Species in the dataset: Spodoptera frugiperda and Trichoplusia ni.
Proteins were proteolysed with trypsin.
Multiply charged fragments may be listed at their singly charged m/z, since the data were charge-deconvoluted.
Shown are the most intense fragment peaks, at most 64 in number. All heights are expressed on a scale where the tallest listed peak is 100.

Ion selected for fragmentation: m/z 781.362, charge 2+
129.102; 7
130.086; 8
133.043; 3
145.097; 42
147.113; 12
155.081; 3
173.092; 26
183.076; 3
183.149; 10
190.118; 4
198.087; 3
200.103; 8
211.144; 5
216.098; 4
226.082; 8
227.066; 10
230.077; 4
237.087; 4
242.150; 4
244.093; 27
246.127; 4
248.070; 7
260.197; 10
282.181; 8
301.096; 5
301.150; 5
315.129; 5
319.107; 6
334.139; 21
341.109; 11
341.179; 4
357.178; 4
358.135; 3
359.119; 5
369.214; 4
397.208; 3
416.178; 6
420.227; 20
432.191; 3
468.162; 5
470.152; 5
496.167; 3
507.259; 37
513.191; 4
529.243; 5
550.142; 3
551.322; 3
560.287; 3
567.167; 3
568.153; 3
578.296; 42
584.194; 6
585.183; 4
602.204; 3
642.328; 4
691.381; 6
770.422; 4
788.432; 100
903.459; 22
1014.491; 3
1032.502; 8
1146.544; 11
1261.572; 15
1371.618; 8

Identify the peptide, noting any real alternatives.
TAQDNEDPIASC(+57.02)IK, near certain

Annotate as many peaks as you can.
129.102 is y1-18 | 130.086 is y1-17 | 133.043 is imm C(cam) | 145.097 is a2 | 147.113 is y1 | 155.081 is b2-18 | 173.092 is b2 | 183.149 is int PI-28 | 200.103 is int AQ | 211.144 is int PI | 216.098 is int QD-28 | 230.077 is int DN | 244.093 is int QD | 248.070 is int SC(+57.02) | 260.197 is y2 | 282.181 is int PIA | 301.096 is int ASC(+57.02)-18 | 301.150 is b3 | 315.129 is int AQD | 319.107 is int ASC(+57.02) | 341.109 is int DNE-18 | 358.135 is int QDN | 359.119 is int DNE | 369.214 is int PIAS | 397.208 is int DPIA | 416.178 is b4 | 420.227 is y3 | 432.191 is int IASC(+57.02) | 507.259 is y4 | 513.191 is b5-17 | 529.243 is int PIASC(+57.02) | 560.287 is y5-18 | 578.296 is y5 | 642.328 is int PIASC(+57.02)I | 691.381 is y6 | 770.422 is y7-18 | 788.432 is y7 | 903.459 is y8 | 1014.491 is y9-18 | 1032.502 is y9 | 1146.544 is y10 | 1261.572 is y11 | 1371.618 is y12-18